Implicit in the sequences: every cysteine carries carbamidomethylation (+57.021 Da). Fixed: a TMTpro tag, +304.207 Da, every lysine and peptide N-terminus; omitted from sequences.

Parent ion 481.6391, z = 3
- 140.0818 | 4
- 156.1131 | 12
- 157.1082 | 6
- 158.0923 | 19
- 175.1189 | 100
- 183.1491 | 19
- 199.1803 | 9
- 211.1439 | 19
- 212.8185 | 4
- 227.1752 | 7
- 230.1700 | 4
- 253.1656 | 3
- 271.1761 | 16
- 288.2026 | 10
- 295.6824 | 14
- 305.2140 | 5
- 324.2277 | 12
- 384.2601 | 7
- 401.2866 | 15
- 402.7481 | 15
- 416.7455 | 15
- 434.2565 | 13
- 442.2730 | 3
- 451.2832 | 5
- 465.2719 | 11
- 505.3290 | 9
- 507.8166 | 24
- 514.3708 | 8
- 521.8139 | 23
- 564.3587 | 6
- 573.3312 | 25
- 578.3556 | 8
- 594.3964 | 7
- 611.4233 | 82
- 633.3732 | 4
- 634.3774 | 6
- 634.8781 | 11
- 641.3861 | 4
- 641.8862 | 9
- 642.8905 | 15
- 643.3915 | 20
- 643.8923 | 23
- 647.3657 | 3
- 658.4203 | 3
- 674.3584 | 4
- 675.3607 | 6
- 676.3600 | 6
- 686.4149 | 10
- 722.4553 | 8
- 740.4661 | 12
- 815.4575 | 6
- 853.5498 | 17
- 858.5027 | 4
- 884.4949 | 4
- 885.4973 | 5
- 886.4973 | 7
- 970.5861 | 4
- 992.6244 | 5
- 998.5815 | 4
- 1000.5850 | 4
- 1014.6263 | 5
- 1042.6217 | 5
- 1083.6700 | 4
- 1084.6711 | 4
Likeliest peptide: ERLEPIILR (confidence 99%)
Modifications: only the fixed ones | Chemical formula: C59[13C]7H116N16[15N]2O17 | Explained intensity: 69% | Bond coverage: 8 of 8 | Observed mass: 1441.895 Da | Residues whose order the peaks leave open: none
Peak annotations: 175.12 y1; 288.20 y2; 401.29 y3; 514.37 y4; 611.42 y5; 740.47 y6; 853.55 y7; 505.33 y8++; 434.26 b1; 295.68 b2++; 416.75 b4++; 465.27 b5++; 1042.62 b6; 521.81 b6++; 578.36 b7++; 157.11 y1-H2O; 158.09 y1-NH3; 271.18 y2-NH3; 384.26 y3-NH3; 594.40 y5-NH3; 722.46 y6-H2O; 992.62 y8-NH3; 573.33 b2-NH3; 686.41 b3-NH3; 815.46 b4-NH3; 1014.63 a6; 183.15 int(PI-CO); 199.18 int(II-CO); 211.14 int(PI); 227.18 int(II); 324.23 int(PII); 305.21 tag ion

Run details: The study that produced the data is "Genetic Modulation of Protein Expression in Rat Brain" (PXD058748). Origin (species): Rattus norvegicus. Sample conditions: material: whole brain. The peptides come from proteins digested with trypsin. Instrument used: Orbitrap Fusion. Fragmentation used: HCD.